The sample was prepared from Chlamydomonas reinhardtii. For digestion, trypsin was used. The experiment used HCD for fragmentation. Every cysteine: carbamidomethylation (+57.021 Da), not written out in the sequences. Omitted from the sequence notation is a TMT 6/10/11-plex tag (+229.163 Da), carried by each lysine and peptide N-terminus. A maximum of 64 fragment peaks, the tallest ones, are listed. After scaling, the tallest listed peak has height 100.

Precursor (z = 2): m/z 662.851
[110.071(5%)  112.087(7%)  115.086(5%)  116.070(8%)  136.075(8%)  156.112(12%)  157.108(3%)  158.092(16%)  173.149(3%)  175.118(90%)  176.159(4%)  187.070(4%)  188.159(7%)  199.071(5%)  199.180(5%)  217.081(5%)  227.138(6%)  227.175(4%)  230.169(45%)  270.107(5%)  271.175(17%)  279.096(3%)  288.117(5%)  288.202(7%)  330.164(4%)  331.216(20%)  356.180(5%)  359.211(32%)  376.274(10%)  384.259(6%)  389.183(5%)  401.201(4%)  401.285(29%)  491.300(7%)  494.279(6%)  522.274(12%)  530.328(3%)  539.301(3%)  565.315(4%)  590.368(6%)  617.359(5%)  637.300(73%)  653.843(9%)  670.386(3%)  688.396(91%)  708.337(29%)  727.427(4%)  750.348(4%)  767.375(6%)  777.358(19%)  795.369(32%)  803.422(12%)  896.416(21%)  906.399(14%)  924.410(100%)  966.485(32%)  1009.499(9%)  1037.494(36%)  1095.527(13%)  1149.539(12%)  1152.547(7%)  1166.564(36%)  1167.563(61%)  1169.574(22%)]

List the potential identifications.
EYDASELLR [0.99]

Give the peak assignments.
y1+ 175.118 | y2+ 288.202 | y3+ 401.285 | y4+ 530.328 | y5+ 617.359 | y6+ 688.396 | y7+ 803.422 | y8+ 966.485 | b1+ 359.211 | b2+ 522.274 | b3+ 637.300 | b4+ 708.337 | b5+ 795.369 | b6+ 924.410 | b7+ 1037.494 | y1-H2O+ 157.108 | y1-NH3+ 158.092 | y2-NH3+ 271.175 | y3-NH3+ 384.259 | y6-H2O+ 670.386 | b5-H2O+ 777.358 | b6-H2O+ 906.399 | a1+ 331.216 | a2+ 494.279 | a5+ 767.375 | a6+ 896.416 | a7+ 1009.499 | parent-H2O++ 653.843 | DA internal 187.070 | SE-H2O internal 199.071 | LL-CO internal 199.180 | SE internal 217.081 | LL internal 227.175 | ASE-H2O internal 270.107 | YD internal 279.096 | ASE internal 288.117 | SEL internal 330.164 | ASEL internal 401.201 | imm R-NH3 112.087 | imm Y 136.075 | tag ion 230.169